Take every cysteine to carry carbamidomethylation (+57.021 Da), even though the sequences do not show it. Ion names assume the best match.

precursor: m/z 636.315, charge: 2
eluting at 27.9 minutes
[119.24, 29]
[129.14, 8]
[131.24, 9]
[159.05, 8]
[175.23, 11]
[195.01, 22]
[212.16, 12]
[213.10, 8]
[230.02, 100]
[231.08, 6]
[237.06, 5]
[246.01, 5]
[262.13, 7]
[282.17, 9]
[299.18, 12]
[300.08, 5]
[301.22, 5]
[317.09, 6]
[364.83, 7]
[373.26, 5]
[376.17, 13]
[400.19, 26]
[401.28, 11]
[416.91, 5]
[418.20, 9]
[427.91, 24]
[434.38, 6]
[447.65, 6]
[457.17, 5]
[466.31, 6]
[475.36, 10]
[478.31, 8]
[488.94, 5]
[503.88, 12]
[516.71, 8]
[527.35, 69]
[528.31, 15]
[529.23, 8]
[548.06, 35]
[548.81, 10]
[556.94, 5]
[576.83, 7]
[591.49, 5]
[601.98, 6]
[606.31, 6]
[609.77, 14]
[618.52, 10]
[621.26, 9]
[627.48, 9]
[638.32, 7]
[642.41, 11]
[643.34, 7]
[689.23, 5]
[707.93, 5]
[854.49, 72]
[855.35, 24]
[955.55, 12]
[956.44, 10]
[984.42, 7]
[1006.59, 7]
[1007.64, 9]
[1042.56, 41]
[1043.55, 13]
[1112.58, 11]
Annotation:
ion	m/z
y_1+	175.23
y_5+	527.35
y_6+	642.41
y_8+	854.49
y_8++	427.91
y_9+	955.55
y_9++	478.31
y_10+	1042.56
b_2+	230.02
b_3+	317.09
b_4+	418.20
y_11-H2O++	576.83
b_2-H2O+	212.16
b_3-H2O+	299.18
b_4-H2O+	400.19
p-H2O++	627.48
y_5+ 13C	528.31
y_8+ 13C	855.35
y_10+ 13C	1043.55
Likeliest peptide: TQSTPDDPALAR (confidence 99%)
Chemical formula: C52H86N16O21
Calculated mass: 1270.6153 Da
Explained intensity: 55%
Bond coverage: 6 of 11
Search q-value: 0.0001
Precursor neutral mass: 1270.615 Da

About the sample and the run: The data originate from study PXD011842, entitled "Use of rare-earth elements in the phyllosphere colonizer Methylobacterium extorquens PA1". This one is from Methylorubrum extorquens PA1. Conditions of this sample: strain: PA1; material: bacterial cells; setting: in planta (Arabidopsis thaliana phyllosphere). Digestion: trypsin. These are HCD spectra acquired on Orbitrap Fusion. Fragments were measured at unit resolution, so match them within 0.5 m/z.